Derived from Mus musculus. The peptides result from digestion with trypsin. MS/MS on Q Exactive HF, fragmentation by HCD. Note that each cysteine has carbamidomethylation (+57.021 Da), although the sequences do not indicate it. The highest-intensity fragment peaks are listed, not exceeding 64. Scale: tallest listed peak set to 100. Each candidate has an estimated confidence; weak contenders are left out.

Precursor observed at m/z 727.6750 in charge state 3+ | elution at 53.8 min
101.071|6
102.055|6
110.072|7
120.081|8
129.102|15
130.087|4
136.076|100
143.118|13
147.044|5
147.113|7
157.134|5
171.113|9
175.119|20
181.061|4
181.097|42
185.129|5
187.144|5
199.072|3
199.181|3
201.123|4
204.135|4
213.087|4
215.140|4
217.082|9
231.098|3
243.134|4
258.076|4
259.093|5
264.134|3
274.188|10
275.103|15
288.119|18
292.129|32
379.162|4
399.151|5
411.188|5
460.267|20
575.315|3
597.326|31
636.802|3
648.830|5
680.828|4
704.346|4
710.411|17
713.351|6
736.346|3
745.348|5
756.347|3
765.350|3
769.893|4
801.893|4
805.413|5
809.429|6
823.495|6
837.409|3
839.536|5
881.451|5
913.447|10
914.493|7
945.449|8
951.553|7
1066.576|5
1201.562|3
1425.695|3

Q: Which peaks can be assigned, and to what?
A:
101.071  imm. Q
102.055  imm. E
110.072  imm. H
136.076  imm. Y
157.134  int. AI-CO
175.119  y1+
185.129  int. AI
199.072  int. SE-H2O
215.140  int. IE-CO
217.082  int. SE
243.134  int. IE
264.134  a2+
274.188  y2+
275.103  b2-NH3+
288.119  int. SEA
292.129  b2+
379.162  b3+
460.267  y3+
597.326  y4+
648.830  y10-CH4SO++
680.828  y10++
710.411  y5+
713.351  y11-CH4SO++
736.346  y11-H2O++
745.348  y11++
769.893  y12-CH4SO++
801.893  y12++
805.413  y13-CH4SO++
823.495  y6+
837.409  y13++
913.447  y15-CH4SO++
945.449  y15++
951.553  y7+
1066.576  y8+
1425.695  y11-CH4SO+

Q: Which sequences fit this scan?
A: YQSEAIEM(+15.99)M(+15.99)DQIIHWVR (0.99)

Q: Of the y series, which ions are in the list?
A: y1, y2, y3, y4, y5, y6, y7, y8, y10, y11, y12, y13 and y15.